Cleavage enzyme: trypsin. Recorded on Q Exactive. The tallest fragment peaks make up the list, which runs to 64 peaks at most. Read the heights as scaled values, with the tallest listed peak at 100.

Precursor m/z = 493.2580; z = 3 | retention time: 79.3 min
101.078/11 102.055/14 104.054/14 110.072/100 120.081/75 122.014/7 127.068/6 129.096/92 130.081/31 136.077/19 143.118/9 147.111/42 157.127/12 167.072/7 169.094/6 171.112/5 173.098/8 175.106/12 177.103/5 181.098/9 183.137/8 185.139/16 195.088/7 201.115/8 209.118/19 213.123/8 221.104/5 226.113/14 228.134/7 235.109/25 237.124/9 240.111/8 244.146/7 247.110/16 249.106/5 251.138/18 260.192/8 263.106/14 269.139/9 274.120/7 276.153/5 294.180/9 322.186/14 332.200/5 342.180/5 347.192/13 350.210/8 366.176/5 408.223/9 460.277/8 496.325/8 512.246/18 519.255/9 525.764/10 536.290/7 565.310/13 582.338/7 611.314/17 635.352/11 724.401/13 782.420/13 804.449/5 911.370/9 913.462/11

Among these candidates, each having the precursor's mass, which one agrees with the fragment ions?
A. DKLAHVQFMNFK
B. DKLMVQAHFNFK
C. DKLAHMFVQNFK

Select C (DKLAHMFVQNFK). Matching the b and y ions to the spectrum gives 6 for A, 3 for B and 8 for C.

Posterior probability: 99%
Ion assignments: 147.11 [y1+]; 294.18 [y2+]; 408.22 [y3+]; 635.35 [y5+]; 782.42 [y6+]; 913.46 [y7+]; 525.76 [y8++]; 565.31 [b5+]; 519.26 [y4-NH3+]; 322.19 [int LAH]; 342.18 [int VQN]; 104.05 [immonium M]; 110.07 [immonium H]; 120.08 [immonium F]